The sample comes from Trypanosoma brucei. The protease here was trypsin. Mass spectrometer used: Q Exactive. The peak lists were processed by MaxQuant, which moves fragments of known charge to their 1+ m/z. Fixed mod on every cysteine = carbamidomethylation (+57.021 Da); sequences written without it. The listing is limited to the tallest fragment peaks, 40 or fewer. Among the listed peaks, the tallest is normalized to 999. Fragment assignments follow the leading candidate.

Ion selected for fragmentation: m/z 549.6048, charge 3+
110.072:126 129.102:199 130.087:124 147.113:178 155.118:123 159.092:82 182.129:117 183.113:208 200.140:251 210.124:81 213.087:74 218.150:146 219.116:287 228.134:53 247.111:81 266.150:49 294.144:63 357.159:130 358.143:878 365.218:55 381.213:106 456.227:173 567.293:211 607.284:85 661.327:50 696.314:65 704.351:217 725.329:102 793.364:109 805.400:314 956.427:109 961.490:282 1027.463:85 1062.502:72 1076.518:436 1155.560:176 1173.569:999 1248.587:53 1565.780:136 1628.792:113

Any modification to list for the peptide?
Yes, the peptide has oxidation on M3 and deamidation on N6.

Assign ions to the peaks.
110.072: imm(H), 129.102: y1-H2O, 130.087: y1-NH3, 147.113: y1, 159.092: imm(W), 200.140: a2, 210.124: b2-H2O, 213.087: int. PN[+0.9840], 218.150: y2, 219.116: int. VM[+15.9949]-CO, 228.134: b2, 247.111: int. VM[+15.9949], 357.159: b3-H2O, 358.143: b3-NH3, 381.213: y3, 456.227: b4-H2O, 567.293: y4, 607.284: int. PN[+0.9840]GVTH, 704.351: y5, 725.329: b7-H2O, 805.400: y6, 961.490: y8, 1062.502: b10-H2O, 1076.518: y9, 1155.560: y10-H2O, 1173.569: y10, 1248.587: b11-H2O

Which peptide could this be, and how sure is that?
  QVM[+15.9949]VPN[+0.9840]GVTHWYAK (prob. 0.99)